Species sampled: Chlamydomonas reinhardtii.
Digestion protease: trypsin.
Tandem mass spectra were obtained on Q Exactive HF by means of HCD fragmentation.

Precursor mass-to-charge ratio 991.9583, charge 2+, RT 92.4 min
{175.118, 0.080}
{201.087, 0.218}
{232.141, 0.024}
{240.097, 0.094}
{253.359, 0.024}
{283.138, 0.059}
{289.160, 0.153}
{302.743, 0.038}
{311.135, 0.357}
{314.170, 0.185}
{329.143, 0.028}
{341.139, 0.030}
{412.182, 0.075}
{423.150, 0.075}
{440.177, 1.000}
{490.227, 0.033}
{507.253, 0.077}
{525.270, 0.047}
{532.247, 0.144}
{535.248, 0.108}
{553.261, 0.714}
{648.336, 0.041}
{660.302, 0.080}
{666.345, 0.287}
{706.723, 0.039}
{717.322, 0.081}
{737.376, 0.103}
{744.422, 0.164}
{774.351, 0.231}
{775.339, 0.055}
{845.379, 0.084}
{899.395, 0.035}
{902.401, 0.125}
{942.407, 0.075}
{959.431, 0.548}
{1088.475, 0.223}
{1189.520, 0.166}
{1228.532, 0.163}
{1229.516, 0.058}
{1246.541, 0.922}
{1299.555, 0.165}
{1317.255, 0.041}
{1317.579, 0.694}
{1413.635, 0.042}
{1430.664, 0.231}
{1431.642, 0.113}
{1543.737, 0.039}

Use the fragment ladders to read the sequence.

The precursor at m/z 991.9583, charge 2+, has a neutral mass of 1981.902 Da.

y ions: C-terminus first, starting mass water plus a proton (19.018):
y1 175.118: +156.100 = R
y2 232.141: +57.023 = G
y3 289.160: +57.019 = G
y? 532.247: +243.087 = possibly D + Q, or E + N, or G + W
y? 660.302: +128.055 = possibly Q, or A + G
y? 717.322: +57.020 = G
y? 774.351: +57.029 = G
y? 845.379: +71.028 = A
y? 902.401: +57.022 = G
y? 959.431: +57.030 = G
y? 1088.475: +129.044 = E
y? 1189.520: +101.045 = T
y? 1246.541: +57.021 = G
y? 1317.579: +71.038 = A
y? 1430.664: +113.085 = L/I
y? 1543.737: +113.073 = L/I
From the last y ion to the whole peptide (MH+): 439.17 = an unresolved gap

b series, read from the N-terminus, starting from a proton (1.007):
b? 240.097: +239.090 = an unresolved gap
b? 311.135: +71.038 = A
b? 440.177: +129.042 = E
b? 553.261: +113.084 = L/I
b? 666.345: +113.084 = L/I
b? 737.376: +71.031 = A

Together the steps give (239.090 Da)AELLAGTEGGAGG(128.055 Da)(243.087 Da)GGR, with each open stretch written as its mass. L stands for leucine or isoleucine, which have the same mass.

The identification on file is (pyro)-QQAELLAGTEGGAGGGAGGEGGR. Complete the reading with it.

239.090 = (pyro)-QQ (calculated 239.091)
128.055 = GA (calculated 128.059)
243.087 = GGE (calculated 243.086)
Peptide mass: 1981.909 Da (calculated).

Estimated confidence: high, 99%
Annotation:
175.118 y1
201.087 internal AE
232.141 y2
240.097 b2
283.138 a3
289.160 y3
311.135 b3
314.170 internal AEL
329.143 internal QAE
412.182 a4
423.150 b4-NH3
440.177 b4
525.270 a5
532.247 y6
535.248 b5-H2O
553.261 b5
648.336 b6-H2O
660.302 y8
666.345 b6
717.322 y9
737.376 b7
774.351 y10
845.379 y11
902.401 y12
942.407 y13-NH3
959.431 y13
1088.475 y14
1189.520 y15
1228.532 y16-H2O
1229.516 y16-NH3
1246.541 y16
1299.555 y17-H2O
1317.579 y17
1413.635 y18-NH3
1430.664 y18
1543.737 y19